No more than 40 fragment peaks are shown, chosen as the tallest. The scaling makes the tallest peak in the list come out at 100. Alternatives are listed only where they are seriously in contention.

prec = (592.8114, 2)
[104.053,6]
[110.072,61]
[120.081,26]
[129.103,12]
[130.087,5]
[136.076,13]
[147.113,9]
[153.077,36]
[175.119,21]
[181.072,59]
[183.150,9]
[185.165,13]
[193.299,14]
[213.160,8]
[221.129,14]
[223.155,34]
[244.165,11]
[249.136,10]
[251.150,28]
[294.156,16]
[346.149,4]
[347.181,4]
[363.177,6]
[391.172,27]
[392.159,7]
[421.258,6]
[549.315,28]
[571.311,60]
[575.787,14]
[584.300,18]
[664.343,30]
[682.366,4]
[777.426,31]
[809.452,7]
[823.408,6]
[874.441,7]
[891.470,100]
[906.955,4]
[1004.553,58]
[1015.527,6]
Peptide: [Carbamyl]-HINIDQFVR (99%)
Precursor error: -1.3 ppm | Share of listed intensity explained: 63% | Protein: Apolipoprotein B-100 (APOB, P04114) | Residues: 2101-2109 | Precursor neutral mass: 1183.608 Da
Peak identities: y7 891.470 | immonium H 110.072 | b1 181.072 | y8 1004.553 | a1 153.077 | y6 777.426 | y5 664.343 | y4 549.315 | b3-NH3 391.172 | immonium F 120.081 | y1 175.119 | precursor-NH3 2+ 584.300 | b2 294.156 | y7-NH3 874.441 | y3 421.258

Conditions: Biological source: Homo sapiens. Cleavage enzyme: trypsin. Acquired with HCD fragmentation.